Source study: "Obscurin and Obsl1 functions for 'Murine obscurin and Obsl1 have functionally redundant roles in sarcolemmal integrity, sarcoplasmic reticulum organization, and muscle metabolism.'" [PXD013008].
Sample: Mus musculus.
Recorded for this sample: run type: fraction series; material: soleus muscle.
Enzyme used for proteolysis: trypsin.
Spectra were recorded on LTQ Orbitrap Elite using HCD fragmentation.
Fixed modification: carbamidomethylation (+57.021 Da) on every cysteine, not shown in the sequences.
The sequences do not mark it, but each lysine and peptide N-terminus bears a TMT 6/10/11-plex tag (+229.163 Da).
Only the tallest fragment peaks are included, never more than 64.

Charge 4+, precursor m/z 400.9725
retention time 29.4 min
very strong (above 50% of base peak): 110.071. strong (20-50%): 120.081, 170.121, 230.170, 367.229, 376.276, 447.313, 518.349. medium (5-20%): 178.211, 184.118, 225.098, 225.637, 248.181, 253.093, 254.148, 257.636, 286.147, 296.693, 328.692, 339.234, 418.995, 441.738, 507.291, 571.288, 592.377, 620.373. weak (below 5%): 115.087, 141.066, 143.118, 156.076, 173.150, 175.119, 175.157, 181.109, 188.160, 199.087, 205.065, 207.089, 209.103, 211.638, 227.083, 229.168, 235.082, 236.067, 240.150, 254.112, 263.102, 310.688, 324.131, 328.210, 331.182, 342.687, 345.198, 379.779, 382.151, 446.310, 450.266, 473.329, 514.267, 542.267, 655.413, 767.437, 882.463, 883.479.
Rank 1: HM(ox)GLFDHAAK
Confidence: firm
Mods: oxidation on M2 | Calculated mass: 1599.8597 Da | Cleavages seen: 8 of 9 | Order taken from the database: F5-D6
Explained peaks:
376.276 y1 +K
447.313 y2 +A
518.349 y3 +A
655.413 y4 +H
328.210 y4 2+
367.229 b1 +H
184.118 b1 2+
514.267 b2 +M(ox)
257.636 b2 2+
571.288 b3 +G
286.147 b3 2+
342.687 b4 2+ +L
542.267 b7 2+ +FDH
507.291 y7-NH3 2+
450.266 b2-CH4SO
620.373 b4-CH4SO
767.437 b5-CH4SO
882.463 b6-CH4SO
339.234 a1
181.109 int(HA-CO)
205.065 int(M(ox)G)
209.103 int(HA)
225.098 int(DH-CO)
253.093 int(DH)
263.102 int(FD)
324.131 int(DHA)
110.071 imm H
120.081 imm F
230.170 tag ion